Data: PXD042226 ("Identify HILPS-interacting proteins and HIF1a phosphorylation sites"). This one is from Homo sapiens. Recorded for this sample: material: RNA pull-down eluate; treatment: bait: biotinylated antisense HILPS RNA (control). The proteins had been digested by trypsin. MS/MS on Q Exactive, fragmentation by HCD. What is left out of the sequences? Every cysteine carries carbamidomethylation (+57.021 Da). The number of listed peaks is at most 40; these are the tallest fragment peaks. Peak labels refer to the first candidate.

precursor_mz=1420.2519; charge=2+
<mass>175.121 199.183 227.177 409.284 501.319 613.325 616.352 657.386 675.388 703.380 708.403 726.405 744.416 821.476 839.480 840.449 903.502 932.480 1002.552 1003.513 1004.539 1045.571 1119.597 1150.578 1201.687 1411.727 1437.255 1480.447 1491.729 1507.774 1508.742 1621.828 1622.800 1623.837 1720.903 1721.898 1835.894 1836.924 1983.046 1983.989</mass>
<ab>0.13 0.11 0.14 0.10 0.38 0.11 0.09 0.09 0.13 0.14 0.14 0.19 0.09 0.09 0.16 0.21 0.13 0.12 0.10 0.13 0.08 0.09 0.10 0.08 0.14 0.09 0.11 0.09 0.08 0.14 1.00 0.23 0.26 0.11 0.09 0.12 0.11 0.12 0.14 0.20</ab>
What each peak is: [(175.121, "y1+ +R"), (501.319, "y4+ +QVV"), (616.352, "y5+ +N(+0.98)"), (703.380, "y6+ +S"), (840.449, "y7+ +H"), (1003.513, "y8+ +Y"), (1150.578, "y9+ +F"), (1508.742, "y12+ +PNF"), (1621.828, "y13+ +L"), (1720.903, "y14+ +V"), (1835.894, "y15+ +D"), (227.177, "b2+ +LI"), (657.386, "b6+"), (744.416, "b7+ +S"), (1119.597, "b10+ +IFD"), (1491.729, "y12-NH3+"), (409.284, "b4-H2O+"), (726.405, "b7-H2O+"), (839.480, "b8-H2O+"), (1983.046, "b17-NH3+"), (199.183, "a2+"), (1411.727, "prec-NH3++"), (1721.898, "y14+ isotope")]
Candidate peptides:
* LILSETSIFDVLPNFFYHSN(+0.98)QVVR [high]
Theoretical neutral mass: 2838.4592 Da; Cleavages seen: 14 of 23; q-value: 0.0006; Source protein: Acetyl-CoA carboxylase 1 (ACACA, Q13085); Position in protein: 1123-1146; Precursor neutral mass: 2838.489 Da